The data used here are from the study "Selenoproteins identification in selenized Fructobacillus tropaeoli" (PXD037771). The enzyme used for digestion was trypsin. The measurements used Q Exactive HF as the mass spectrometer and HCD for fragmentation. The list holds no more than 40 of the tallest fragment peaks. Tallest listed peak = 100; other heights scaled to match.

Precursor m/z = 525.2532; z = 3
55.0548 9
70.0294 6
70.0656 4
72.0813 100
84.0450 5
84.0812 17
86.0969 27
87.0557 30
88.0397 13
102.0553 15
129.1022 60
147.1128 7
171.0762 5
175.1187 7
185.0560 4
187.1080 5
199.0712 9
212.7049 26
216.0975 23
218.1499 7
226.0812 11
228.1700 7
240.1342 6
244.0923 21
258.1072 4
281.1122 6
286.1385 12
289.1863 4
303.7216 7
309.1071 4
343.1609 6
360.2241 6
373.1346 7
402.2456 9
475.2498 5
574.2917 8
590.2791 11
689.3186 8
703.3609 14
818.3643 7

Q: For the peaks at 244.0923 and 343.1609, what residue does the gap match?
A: The gap equals 99.0686 and corresponds to valine (V), which has a residue mass of 99.0684.

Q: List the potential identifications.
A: NEVADVKEDGDNIR 99%

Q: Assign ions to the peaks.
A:
| m/z | ion |
|---|---|
| 175.12 | y1+ |
| 402.25 | y3+ |
| 574.29 | y5+ |
| 689.32 | y6+ |
| 818.36 | y7+ |
| 244.09 | b2+ |
| 343.16 | b3+ |
| 226.08 | b2-H2O+ |
| 87.06 | a1+ |
| 216.10 | a2+ |
| 228.17 | int(VK) |
| 286.14 | int(VAD) |
| 72.08 | imm(V) |
| 84.05 | imm(E-H2O) |
| 84.08 | imm(K-NH3) |
| 86.10 | imm(L/I) |
| 88.04 | imm(D) |
| 102.06 | imm(E) |

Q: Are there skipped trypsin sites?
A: 1, located after K7.

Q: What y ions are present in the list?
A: y1, y3, y5, y6 and y7.

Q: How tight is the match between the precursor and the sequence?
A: Since the calculated m/z is 525.2533, the error works out to -0.1 ppm.

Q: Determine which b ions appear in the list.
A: b2 and b3.